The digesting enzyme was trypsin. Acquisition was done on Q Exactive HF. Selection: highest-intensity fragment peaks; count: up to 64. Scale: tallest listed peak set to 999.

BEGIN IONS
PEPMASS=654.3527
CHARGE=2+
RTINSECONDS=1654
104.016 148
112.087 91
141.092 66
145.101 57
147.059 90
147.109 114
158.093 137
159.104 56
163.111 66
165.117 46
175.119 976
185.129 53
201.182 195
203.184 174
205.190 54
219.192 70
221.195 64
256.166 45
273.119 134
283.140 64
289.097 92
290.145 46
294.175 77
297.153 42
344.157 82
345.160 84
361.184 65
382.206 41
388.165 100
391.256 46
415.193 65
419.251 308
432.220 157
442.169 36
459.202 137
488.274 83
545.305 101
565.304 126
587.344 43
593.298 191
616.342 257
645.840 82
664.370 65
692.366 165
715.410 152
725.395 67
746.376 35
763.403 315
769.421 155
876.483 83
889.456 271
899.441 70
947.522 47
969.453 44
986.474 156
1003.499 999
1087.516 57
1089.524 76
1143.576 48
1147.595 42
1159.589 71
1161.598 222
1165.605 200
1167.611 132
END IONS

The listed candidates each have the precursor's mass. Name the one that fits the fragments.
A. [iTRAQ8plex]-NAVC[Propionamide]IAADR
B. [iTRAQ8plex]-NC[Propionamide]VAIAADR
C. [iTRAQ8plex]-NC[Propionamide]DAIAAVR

Chosen: B ([iTRAQ8plex]-NC[Propionamide]VAIAADR). b and y ions that find a matching peak: 10 for A, 14 for B and 5 for C.

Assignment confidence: 0.90
Peak assignments:
  175.119 y1
  763.403 b4
  419.251 b1
  889.456 y8
  616.342 y6
  593.298 b2
  692.366 b3
  432.220 y4
  715.410 y7
  158.093 y1-NH3
  273.119 y2-NH3
  565.304 a2
  545.305 y5
  112.087 R-NH3 immonium
  345.160 internal C[Propionamide]VA
  876.483 b5
  645.840 precursor-NH3++
  344.157 y3-NH3
  664.370 a3
  415.193 y4-NH3
  361.184 y3
  185.129 internal AI
  947.522 b6
  290.145 y2
  391.256 a1
  256.166 internal AIA
  746.376 b4-NH3